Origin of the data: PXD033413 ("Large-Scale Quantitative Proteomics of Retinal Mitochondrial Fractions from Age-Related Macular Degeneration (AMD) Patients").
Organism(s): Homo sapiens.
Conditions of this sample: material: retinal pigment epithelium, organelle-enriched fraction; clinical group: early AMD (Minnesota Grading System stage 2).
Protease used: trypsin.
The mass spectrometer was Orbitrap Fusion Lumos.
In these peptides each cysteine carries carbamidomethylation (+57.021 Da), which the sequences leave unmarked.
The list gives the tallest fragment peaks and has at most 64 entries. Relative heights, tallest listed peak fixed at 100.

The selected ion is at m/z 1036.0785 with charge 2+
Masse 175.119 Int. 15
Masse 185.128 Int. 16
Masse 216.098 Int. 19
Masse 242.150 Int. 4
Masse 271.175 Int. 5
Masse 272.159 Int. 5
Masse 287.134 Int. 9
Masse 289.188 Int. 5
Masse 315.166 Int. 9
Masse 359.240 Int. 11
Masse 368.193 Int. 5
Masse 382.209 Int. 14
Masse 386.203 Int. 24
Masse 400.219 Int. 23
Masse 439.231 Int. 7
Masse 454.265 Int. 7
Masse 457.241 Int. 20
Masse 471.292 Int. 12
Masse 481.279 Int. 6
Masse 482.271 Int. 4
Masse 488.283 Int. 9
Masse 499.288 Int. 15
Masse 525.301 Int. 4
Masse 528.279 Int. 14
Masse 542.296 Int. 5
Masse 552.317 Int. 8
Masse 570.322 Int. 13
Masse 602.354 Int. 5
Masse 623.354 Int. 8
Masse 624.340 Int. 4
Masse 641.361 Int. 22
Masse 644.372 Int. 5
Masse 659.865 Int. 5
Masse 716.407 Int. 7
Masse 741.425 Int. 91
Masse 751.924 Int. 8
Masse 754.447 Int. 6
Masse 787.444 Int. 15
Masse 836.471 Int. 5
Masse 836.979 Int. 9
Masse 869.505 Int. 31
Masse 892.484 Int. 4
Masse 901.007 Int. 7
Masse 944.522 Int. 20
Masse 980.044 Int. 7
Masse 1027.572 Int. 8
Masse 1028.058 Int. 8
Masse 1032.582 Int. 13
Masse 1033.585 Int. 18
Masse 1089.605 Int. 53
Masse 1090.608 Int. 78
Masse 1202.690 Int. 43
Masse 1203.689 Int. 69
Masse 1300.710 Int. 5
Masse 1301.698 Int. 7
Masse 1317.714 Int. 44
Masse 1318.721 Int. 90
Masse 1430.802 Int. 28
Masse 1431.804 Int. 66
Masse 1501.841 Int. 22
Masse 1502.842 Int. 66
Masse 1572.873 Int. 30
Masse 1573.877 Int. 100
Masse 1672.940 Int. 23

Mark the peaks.
175.12: y1
185.13: b2
216.10: internal SQ
242.15: internal VAA
271.18: y2-NH3
272.16: b3
287.13: internal ASQ
315.17: internal SQV
359.24: y3
382.21: b4-H2O
386.20: internal ASQV
400.22: b4
471.29: a5
481.28: b5-H2O
488.28: y4
499.29: b5
552.32: b6-H2O
570.32: b6
623.35: b7-H2O
624.34: b7-NH3
641.36: b7
644.37: y6
741.43: y7
754.45: b8
836.47: y16++
836.98: y16++ isotope
892.48: b18++
1027.57: p-NH3++
1032.58: y9
1089.61: y10
1202.69: y11
1317.71: y12
1430.80: y13
1501.84: y14
1572.87: y15

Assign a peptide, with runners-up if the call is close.
IASQVAALDLGYKPGVEAIR
Assignment confidence: firm

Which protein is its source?
NADH-ubiquinone oxidoreductase 75 kDa subunit, mitochondrial (NDUFS1, P28331), residues 519 to 538.

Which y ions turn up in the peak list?
y1, y3, y4, y6, y7, y9, y10, y11, y12, y13, y14, y15 and y16.

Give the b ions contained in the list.
b2, b3, b4, b5, b6, b7, b8 and b18.

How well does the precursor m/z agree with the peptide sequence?
The theoretical m/z is 1036.0809, which gives an error of -2.4 ppm.